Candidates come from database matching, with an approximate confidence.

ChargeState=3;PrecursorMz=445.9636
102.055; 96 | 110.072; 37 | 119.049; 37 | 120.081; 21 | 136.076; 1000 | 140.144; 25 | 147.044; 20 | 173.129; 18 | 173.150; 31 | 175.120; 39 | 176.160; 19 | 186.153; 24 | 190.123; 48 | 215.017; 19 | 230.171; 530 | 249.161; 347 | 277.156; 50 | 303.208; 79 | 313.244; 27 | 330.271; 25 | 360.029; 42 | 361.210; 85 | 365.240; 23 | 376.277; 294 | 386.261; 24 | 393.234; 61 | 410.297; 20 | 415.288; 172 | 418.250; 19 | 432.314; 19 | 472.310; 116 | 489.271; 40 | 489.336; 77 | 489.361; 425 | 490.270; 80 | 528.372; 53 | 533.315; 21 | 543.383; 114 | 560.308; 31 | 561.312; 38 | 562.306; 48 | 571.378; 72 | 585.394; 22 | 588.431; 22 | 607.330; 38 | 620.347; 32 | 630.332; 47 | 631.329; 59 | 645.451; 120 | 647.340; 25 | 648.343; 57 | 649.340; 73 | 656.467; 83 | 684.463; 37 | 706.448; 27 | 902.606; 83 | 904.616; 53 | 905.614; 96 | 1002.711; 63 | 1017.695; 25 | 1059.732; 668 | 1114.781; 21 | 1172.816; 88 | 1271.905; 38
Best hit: YLGK[+229.1629]GVLK[+229.1629]
Match probability: 99%
Mods: a TMT 6/10/11-plex tag on K4 and a TMT 6/10/11-plex tag on K8 | Calculated mass: 1334.8692 Da | Bonds covered: 7 of 7 | Residues whose order the peaks leave open: none
Ion assignments:
imm. Y: 136.076
cleaved tag: 230.171
a2: 249.161
b2: 277.156
y1: 376.277
internal-GK[+229.1629]: 415.288
internal-GK[+229.1629]G: 472.310
y2: 489.361
internal-LGK[+229.1629]: 528.372
internal-GK[+229.1629]GV: 571.378
internal-LGK[+229.1629]G: 585.394
y3: 588.431
y4: 645.451
y5: 1002.711
y6: 1059.732
y7: 1172.816

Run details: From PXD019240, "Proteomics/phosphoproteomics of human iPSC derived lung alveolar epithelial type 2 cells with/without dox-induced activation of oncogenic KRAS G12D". This one is from Homo sapiens. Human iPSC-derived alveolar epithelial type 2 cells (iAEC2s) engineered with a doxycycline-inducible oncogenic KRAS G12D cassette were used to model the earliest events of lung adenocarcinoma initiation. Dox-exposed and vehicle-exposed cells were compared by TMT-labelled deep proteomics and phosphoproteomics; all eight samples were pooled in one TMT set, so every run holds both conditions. The sample: strain: iPSC line with NKX2-1 GFP and SFTPC tdTomato reporters; material: iPSC-derived alveolar epithelial type 2 cells; genotype: doxycycline-inducible KRAS G12D in AAVS1; extract: whole proteome; tmt mix: doxycycline vs vehicle. Peptides were generated by digestion with trypsin. Mass spectrometer: Q Exactive HF-X. Note that fragments of known charge are reported as if singly charged.